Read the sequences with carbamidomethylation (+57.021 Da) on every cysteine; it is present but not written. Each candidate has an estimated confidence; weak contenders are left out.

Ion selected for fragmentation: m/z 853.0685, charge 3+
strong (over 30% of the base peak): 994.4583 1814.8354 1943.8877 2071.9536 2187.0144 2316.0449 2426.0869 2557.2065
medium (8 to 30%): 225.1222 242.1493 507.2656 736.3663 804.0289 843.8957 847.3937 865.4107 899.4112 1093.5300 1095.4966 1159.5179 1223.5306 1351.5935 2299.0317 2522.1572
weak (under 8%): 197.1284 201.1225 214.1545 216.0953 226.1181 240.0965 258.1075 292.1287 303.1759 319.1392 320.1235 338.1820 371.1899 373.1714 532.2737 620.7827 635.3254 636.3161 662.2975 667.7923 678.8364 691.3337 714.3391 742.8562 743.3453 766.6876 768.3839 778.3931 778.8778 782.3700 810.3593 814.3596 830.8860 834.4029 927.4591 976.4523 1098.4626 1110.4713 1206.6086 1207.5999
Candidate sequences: no confident match
Measured neutral mass: 2556.184 Da

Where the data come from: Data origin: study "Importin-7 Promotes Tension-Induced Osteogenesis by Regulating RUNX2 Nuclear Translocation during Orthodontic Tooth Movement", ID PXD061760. Origin (species): Rattus norvegicus. The sample was digested using trypsin. Analysis was carried out on Q Exactive. The software merged each recognised isotope cluster into one peak at charge 1.